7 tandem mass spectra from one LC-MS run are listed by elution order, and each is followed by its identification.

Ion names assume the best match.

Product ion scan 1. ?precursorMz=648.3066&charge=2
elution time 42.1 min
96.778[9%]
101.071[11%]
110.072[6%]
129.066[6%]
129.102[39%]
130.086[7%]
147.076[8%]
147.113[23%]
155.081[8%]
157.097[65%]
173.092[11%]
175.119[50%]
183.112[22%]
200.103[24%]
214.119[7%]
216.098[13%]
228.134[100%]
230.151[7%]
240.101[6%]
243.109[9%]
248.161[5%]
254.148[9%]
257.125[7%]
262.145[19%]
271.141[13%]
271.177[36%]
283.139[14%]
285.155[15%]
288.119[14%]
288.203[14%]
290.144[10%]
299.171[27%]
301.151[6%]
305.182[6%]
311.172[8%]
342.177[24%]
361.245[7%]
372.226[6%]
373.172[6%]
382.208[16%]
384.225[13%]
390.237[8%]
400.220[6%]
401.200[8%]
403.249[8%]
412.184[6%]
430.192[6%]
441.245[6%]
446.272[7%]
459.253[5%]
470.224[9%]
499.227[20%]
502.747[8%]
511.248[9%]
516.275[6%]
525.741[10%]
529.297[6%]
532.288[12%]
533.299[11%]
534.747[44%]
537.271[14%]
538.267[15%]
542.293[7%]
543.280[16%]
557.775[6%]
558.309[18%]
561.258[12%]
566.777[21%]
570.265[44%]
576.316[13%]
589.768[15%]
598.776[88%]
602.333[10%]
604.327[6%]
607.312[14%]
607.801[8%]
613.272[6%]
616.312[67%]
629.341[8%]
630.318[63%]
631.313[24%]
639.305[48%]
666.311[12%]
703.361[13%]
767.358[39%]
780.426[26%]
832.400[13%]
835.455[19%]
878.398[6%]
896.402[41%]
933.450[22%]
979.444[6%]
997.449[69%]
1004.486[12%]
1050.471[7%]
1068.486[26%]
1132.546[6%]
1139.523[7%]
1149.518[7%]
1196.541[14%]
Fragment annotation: {"101.071": "GA-28 internal", "129.066": "GA internal", "129.102": "a2", "130.086": "y1-17", "147.113": "y1", "155.081": "AT-18 internal", "157.097": "b2", "173.092": "AT internal", "200.103": "GAA internal", "228.134": "b3", "271.177": "a4", "299.171": "b4", "301.151": "GAAT internal", "372.226": "y3-18", "373.172": "AATE internal", "382.208": "b5-18", "390.237": "y3", "400.220": "b5", "499.227": "y8(2+)", "502.747": "y9-64(2+)", "511.248": "b6-18", "525.741": "y9-18(2+)", "534.747": "y9(2+)", "537.271": "y4", "538.267": "y10-64(2+)", "561.258": "y10-18(2+)", "566.777": "y11-64(2+)", "570.265": "y10(2+)", "589.768": "y11-18(2+)", "598.776": "y11(2+)", "616.312": "prec-64(2+)", "639.305": "prec-18(2+)", "666.311": "y5", "703.361": "y6-64", "767.358": "y6", "832.400": "y7-64", "878.398": "y7-18", "896.402": "y7", "933.450": "y8-64", "979.444": "y8-18", "997.449": "y8", "1004.486": "y9-64", "1050.471": "y9-18", "1068.486": "y9", "1132.546": "y11-64", "1139.523": "y10", "1149.518": "b11", "1196.541": "y11"}
Leading candidate: VGAATETEM[Oxidation]KDK [90%]
Formula: C52H90N14O22S

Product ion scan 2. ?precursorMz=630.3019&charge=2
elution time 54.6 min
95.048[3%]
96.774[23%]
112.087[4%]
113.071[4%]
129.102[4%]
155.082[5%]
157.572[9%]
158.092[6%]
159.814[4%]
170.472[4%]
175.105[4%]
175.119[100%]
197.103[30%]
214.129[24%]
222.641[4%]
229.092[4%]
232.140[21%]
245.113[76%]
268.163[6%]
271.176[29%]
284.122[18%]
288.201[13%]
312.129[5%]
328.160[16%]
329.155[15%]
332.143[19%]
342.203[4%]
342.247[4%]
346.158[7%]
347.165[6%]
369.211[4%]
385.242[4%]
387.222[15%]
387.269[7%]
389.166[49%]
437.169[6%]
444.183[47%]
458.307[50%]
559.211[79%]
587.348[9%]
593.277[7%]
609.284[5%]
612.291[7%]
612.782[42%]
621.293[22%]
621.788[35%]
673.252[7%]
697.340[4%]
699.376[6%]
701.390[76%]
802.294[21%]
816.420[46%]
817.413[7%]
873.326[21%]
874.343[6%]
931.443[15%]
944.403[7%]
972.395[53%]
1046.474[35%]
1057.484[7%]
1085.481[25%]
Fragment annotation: {"112.087": "immonium R-17", "158.092": "y1-17", "175.119": "y1", "197.103": "b2-17", "214.129": "b2", "271.176": "y2-17", "288.201": "y2", "312.129": "b3-17", "329.155": "b3", "387.269": "y3", "437.169": "b8(2+)", "444.183": "b4", "458.307": "y4", "559.211": "b5", "587.348": "y5", "593.277": "y10-17(2+)", "621.293": "prec-18(2+)", "621.788": "prec-17(2+)", "673.252": "b6", "701.390": "y6", "802.294": "b7", "816.420": "y7", "873.326": "b8", "931.443": "y8", "944.403": "a9", "972.395": "b9", "1046.474": "y9", "1057.484": "a10", "1085.481": "b10"}
Leading candidate: GRDDDNEAVIR [99%]
Formula: C49H82N18O21

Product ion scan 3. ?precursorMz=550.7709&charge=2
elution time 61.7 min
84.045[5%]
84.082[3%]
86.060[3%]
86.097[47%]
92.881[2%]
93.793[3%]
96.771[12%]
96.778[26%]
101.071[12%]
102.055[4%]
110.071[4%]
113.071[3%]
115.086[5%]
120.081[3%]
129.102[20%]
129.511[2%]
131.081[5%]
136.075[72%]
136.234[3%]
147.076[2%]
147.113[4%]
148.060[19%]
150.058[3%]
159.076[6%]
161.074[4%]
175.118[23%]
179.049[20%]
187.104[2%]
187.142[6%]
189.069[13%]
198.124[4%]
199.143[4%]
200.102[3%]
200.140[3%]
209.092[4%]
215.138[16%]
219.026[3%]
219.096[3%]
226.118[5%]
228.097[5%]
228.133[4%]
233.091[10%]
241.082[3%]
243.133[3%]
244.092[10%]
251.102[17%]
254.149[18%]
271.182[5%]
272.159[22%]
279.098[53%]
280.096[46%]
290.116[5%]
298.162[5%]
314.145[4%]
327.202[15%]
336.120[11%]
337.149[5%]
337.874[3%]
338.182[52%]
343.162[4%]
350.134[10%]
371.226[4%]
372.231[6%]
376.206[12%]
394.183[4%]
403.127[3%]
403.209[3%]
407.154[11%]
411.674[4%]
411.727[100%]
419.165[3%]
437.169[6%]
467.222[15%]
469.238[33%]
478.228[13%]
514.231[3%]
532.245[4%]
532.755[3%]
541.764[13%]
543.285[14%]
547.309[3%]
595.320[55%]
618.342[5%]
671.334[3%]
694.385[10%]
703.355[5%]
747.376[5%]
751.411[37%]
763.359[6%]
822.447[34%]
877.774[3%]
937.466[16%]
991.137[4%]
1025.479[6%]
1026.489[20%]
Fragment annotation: {"84.045": "immonium E-18", "84.082": "immonium K-17", "102.055": "immonium E", "136.075": "immonium Y", "175.118": "y1", "228.133": "AGV internal", "244.092": "DAG internal", "251.102": "a2", "279.098": "b2", "298.162": "y4(2+)", "338.182": "y2", "343.162": "DAGV internal", "350.134": "b3", "376.206": "y6(2+)", "403.209": "y7-17(2+)", "407.154": "b4", "411.727": "y7(2+)", "467.222": "y3", "469.238": "y8(2+)", "541.764": "prec-18(2+)", "595.320": "y4", "694.385": "y5", "751.411": "y6", "763.359": "b7", "822.447": "y7", "937.466": "y8"}
Leading candidate: YDAGVKEYR [99%]
Formula: C49H73N13O16

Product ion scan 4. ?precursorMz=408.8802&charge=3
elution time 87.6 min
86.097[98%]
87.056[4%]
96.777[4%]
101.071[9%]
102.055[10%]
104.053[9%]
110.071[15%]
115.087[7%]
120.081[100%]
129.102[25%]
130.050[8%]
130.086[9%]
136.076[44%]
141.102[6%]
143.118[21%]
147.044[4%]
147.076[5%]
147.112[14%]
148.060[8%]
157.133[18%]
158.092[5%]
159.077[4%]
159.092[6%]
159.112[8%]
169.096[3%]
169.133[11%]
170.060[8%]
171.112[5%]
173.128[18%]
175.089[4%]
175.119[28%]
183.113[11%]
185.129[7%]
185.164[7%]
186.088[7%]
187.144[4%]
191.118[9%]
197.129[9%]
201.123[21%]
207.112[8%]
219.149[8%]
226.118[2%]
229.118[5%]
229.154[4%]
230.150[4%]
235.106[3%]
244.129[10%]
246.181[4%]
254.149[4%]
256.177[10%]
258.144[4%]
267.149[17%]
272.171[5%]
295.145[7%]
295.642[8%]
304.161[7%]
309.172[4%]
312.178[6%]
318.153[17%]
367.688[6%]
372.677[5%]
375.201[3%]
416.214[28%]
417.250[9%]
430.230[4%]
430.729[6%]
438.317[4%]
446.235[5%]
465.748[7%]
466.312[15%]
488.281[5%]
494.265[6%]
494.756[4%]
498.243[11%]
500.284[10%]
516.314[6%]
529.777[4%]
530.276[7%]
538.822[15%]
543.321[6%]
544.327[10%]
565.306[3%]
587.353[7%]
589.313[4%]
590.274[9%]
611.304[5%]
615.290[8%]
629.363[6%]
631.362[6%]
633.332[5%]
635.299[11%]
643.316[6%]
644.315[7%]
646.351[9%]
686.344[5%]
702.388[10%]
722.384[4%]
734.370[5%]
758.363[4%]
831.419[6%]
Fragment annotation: {"102.055": "immonium E", "110.071": "immonium H", "120.081": "immonium F", "158.092": "y1-17", "175.119": "y1", "267.149": "a2", "295.145": "b2", "312.178": "y2", "318.153": "y5(2+)", "367.688": "y6(2+)", "416.214": "y7(2+)", "465.748": "y8(2+)", "498.243": "y4", "530.276": "y9-18(2+)", "635.299": "y5", "734.370": "y6", "831.419": "y7"}
Leading candidate: FFVPVHGEHR [99%]
Formula: C58H81N17O13

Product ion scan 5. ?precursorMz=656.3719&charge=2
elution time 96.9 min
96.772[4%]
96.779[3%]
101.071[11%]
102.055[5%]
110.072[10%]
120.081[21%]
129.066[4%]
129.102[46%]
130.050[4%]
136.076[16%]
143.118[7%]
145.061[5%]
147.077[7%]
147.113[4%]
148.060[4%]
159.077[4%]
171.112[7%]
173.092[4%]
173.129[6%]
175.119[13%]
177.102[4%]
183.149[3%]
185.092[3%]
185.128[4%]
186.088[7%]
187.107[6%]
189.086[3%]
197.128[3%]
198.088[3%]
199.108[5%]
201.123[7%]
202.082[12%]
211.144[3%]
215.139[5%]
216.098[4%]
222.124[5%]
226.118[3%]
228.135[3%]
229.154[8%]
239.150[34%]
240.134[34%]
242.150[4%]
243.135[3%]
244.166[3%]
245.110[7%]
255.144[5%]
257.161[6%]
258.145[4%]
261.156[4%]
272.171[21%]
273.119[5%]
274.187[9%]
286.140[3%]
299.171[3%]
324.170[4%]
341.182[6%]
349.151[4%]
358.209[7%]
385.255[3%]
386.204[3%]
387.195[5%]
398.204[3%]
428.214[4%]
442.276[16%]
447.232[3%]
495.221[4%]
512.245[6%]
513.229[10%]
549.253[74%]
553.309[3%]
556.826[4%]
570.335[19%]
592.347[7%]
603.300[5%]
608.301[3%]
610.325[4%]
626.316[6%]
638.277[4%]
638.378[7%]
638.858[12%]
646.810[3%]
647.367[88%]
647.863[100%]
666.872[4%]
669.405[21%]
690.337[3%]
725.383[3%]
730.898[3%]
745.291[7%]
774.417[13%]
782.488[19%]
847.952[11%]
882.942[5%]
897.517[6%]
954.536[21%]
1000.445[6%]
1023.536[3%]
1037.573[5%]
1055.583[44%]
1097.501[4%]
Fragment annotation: {"101.071": "a1", "143.118": "GL-28 internal", "159.077": "TG internal", "171.112": "GL internal", "175.119": "y1", "183.149": "LP-28 internal", "186.088": "QG internal", "211.144": "LP internal", "228.135": "VQ internal", "239.150": "b2-18", "240.134": "b2-17", "255.144": "y2-17", "257.161": "b2", "272.171": "y2", "286.140": "GDI internal", "299.171": "QGL internal", "341.182": "b3-17", "358.209": "b3", "385.255": "y3", "398.204": "b4-17", "442.276": "y4", "512.245": "b5-18", "513.229": "b5-17", "553.309": "y5-17", "570.335": "y5", "592.347": "y11(2+)", "626.316": "b6-17", "647.367": "prec-18(2+)", "647.863": "prec-17(2+)", "669.405": "y6", "725.383": "b7-17", "782.488": "y7", "897.517": "y8", "954.536": "y9", "1037.573": "y10-18", "1055.583": "y10"}
Leading candidate: QKTGDIVQGLPR [99%]
Formula: C56H98N18O18

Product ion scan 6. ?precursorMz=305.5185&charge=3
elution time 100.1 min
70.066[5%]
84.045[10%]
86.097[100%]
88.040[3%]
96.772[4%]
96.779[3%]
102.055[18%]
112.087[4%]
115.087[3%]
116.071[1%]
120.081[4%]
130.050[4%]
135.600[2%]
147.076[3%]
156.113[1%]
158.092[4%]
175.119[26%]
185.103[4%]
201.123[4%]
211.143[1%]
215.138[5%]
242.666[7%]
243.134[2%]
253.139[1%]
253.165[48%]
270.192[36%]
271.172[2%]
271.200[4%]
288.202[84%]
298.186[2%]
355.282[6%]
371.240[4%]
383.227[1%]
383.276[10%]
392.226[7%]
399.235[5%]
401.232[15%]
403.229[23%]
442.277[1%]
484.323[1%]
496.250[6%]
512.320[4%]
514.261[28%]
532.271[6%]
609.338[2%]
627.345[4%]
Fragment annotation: {"84.045": "immonium E-18", "86.097": "immonium L/I", "88.040": "immonium D", "102.055": "immonium E", "112.087": "immonium R-17", "135.600": "b2(2+)", "158.092": "y1-17", "175.119": "y1", "215.138": "LE-28 internal", "243.134": "LE internal", "253.165": "b2-17", "270.192": "b2", "288.202": "y2", "355.282": "a3", "383.276": "b3", "403.229": "y3", "484.323": "a4", "512.320": "b4", "514.261": "y4-18", "532.271": "y4", "609.338": "b5-18", "627.345": "b5"}
Leading candidate: RLLEDLR [98%]
Formula: C39H71N13O12

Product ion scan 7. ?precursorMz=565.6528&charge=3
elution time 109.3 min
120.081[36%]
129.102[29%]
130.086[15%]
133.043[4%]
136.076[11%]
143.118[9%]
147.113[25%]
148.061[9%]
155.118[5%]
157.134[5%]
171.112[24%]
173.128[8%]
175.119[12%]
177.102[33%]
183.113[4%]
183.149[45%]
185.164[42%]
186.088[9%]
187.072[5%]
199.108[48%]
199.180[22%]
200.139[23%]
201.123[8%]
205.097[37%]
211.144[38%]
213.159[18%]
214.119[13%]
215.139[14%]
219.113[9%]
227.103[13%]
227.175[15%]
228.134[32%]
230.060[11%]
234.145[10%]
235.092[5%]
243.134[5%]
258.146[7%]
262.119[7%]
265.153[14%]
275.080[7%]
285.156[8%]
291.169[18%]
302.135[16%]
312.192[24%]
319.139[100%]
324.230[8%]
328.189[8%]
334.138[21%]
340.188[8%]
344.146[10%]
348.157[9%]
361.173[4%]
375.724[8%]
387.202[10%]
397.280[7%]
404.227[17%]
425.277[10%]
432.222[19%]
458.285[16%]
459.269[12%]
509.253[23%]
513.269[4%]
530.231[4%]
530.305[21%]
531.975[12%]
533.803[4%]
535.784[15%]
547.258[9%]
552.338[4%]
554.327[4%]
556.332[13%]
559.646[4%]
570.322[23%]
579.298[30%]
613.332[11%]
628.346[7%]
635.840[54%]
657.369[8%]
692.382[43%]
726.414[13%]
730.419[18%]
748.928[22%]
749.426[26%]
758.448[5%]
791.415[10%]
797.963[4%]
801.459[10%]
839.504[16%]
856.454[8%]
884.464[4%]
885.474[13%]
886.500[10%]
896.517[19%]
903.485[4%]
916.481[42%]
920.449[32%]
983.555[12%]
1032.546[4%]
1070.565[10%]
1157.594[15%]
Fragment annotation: {"129.102": "y1-18", "130.086": "y1-17", "147.113": "y1", "171.112": "a2", "199.108": "b2", "258.146": "y2-18", "285.156": "GQV internal", "312.192": "b3", "324.230": "PLI internal", "397.280": "a4", "425.277": "b4", "535.784": "y9(2+)", "559.646": "prec-18(3+)", "579.298": "y10(2+)", "635.840": "y11(2+)", "657.369": "y5", "692.382": "y12(2+)", "748.928": "y13(2+)", "749.426": "y13(2+) isotope", "885.474": "y7", "1070.565": "y9", "1157.594": "y10"}
Leading candidate: TPLIISGQVERPQEK [99%]
Formula: C74H127N21O24

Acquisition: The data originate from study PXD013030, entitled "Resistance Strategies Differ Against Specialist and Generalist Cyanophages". The sample: organism: Synechococcus; treatment: cyanophage infection. Peptides were generated by digestion with trypsin. Data were collected with HCD fragmentation on Q Exactive.